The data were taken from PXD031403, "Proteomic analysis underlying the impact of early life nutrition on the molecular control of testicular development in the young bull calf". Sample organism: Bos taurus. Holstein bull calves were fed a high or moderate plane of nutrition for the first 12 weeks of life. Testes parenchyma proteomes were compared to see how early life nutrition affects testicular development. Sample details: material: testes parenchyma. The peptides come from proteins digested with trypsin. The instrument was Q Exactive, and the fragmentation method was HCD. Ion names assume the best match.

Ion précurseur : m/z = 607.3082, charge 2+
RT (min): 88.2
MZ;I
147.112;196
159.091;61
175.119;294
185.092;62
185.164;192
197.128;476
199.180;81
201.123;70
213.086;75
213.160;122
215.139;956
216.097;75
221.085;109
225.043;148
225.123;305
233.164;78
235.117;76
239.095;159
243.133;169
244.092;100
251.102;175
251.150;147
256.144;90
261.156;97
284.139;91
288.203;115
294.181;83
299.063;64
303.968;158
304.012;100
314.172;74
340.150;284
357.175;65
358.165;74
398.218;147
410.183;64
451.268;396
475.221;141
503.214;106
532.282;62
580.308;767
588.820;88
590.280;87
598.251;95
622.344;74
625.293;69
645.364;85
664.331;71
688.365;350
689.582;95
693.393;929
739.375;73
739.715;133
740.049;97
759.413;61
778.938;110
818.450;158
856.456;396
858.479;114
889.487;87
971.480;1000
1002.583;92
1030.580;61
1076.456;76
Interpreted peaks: y1 = 175.119; a2 = 215.139; b2-H2O = 225.123; b2 = 243.133; y2 = 288.203; b3-H2O = 340.150; b3 = 358.165; y3 = 451.268; b4-H2O = 503.214; y4 = 580.308; y5 = 693.393; y6 = 856.456; y7 = 971.480
Ranking:
* EIDYLEYLR (almost certain)
Mods: none; Error: -0.7 ppm; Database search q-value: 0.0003; Protein: Olfactomedin like 1 (OLFML1, F1N583); Residues: 98-106; Taxon: Bos taurus; Measured neutral mass: 1212.602 Da